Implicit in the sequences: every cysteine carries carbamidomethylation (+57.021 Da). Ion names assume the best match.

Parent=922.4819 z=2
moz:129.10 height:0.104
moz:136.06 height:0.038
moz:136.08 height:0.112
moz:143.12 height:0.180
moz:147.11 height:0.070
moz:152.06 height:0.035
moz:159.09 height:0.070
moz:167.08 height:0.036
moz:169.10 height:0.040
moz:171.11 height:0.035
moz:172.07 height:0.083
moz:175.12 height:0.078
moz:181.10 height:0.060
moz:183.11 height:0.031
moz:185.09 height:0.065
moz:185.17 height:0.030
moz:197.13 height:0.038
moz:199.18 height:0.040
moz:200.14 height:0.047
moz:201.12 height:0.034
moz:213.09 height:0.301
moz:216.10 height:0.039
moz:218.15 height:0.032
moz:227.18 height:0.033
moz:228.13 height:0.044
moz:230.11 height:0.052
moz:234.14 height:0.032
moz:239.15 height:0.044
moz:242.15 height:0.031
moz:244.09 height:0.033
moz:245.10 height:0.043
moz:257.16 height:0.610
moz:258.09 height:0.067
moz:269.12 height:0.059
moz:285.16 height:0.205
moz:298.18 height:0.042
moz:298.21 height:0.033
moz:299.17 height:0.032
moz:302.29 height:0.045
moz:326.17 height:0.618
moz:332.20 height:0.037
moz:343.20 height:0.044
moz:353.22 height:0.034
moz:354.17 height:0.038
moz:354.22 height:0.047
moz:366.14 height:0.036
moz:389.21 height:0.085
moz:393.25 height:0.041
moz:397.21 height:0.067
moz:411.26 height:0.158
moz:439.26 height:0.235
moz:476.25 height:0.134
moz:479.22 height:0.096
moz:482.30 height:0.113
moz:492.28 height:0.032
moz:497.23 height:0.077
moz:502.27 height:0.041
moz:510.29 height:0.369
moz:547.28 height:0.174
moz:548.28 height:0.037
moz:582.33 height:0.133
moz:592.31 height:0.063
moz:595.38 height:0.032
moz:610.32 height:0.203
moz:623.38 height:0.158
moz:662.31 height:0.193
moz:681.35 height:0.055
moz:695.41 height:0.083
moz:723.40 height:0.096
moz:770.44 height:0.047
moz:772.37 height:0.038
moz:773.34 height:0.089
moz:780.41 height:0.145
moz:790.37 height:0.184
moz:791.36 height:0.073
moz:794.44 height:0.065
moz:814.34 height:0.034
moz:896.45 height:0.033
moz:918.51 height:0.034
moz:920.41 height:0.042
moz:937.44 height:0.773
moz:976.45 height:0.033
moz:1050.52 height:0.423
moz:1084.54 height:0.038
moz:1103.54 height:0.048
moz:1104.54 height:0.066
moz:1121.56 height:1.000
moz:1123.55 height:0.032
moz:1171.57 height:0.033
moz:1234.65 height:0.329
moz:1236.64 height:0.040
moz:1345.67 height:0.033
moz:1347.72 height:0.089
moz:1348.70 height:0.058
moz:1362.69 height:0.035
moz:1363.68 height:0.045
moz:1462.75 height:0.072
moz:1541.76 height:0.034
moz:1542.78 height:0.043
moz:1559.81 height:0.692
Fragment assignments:
147.11  y1
218.15  y2
332.20  y3
389.21  y4
476.25  y5
547.28  y6
662.31  y7
790.37  y8
937.44  y9
1050.52  y10
1121.56  y11
1234.65  y12
1347.72  y13
1462.75  y14
1559.81  y15
780.41  y15(2+)
172.07  b3
285.16  b4
497.23  b6
610.32  b7
723.40  b8
794.44  b9
129.10  y1-18
200.14  y2-18
201.12  y2-17
772.37  y8-18
773.34  y8-17
920.41  y9-17
1103.54  y11-18
1104.54  y11-17
1542.78  y15-17
479.22  b6-18
592.31  b7-18
257.16  a4
582.33  a7
695.41  a8
143.12  internal GI-28
171.11  internal GI
185.09  internal PD-28
199.18  internal LI-28
213.09  internal PD
216.10  internal ASG
227.18  internal LI
228.13  internal GGI
244.09  internal QD
298.21  internal LIA
326.17  internal IPD
439.26  internal IPDL
510.29  internal PDLIA
623.38  internal PDLIAI
Call: GGGIPDLIAIFQDASGNAK, probability 0.99
PTMs: none
Chemical formula: C81H130N22O27
Monoisotopic mass: 1842.9476 Da
Intensity explained: 79%
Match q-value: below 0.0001
Precursor neutral mass: 1842.949 Da
Order not shown by the fragments: none

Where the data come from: Protease used: trypsin. Which instrument and fragmentation? Q Exactive HF-X and HCD.